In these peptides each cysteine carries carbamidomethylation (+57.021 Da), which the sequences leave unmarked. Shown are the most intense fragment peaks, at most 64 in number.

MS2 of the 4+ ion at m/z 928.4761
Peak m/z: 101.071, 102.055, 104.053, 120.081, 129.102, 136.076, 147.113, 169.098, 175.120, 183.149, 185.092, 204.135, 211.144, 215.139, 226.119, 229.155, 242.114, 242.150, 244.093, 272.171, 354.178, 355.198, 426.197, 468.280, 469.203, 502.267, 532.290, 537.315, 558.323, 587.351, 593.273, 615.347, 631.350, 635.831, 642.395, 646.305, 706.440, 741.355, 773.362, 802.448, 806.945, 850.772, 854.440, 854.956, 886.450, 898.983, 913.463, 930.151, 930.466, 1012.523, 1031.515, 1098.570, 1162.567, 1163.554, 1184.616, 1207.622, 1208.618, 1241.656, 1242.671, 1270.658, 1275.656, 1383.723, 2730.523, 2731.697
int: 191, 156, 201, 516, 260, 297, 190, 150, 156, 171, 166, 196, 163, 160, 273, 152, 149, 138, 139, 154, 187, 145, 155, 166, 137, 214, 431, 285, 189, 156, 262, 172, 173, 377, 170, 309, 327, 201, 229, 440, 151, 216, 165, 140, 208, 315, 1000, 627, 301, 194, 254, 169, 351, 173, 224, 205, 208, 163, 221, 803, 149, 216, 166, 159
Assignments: 147.11 (y1 +K), 204.14 (y2 +G), 558.32 (y6), 802.45 (y8 +PF), 1270.66 (y12), 635.83 (y12^2), 1383.72 (y13 +L), 898.98 (y17^2), 1098.57 (y21^2), 211.14 (b2 +LP), 468.28 (b5 +SVA), 615.35 (b6 +F), 1031.52 (b10), 1162.57 (b11 +M), 129.10 (y1-H2O), 854.96 (y16-NH3^2), 183.15 (a2), 587.35 (a6), 354.18 (internal PQQ), 355.20 (internal PSVA), 469.20 (internal PQQD), 502.27 (internal PSVAF), 101.07 (imm. Q), 104.05 (imm. M), 120.08 (imm. F), 136.08 (imm. Y)
Best match: LPSVAFPTAM[Oxidation]MPQQDGQVAQTILPAYHPFPASVGK (0.80) or LPSVAFPTAMM[Oxidation]PQQDGQVAQTILPAYHPFPASVGK (0.10)
Species: Homo sapiens

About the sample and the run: The sample was prepared from Homo sapiens. Experimental condition: material: cell line; strain: IOSE7675. Cleavage enzyme: trypsin. Note that fragmentation was by HCD.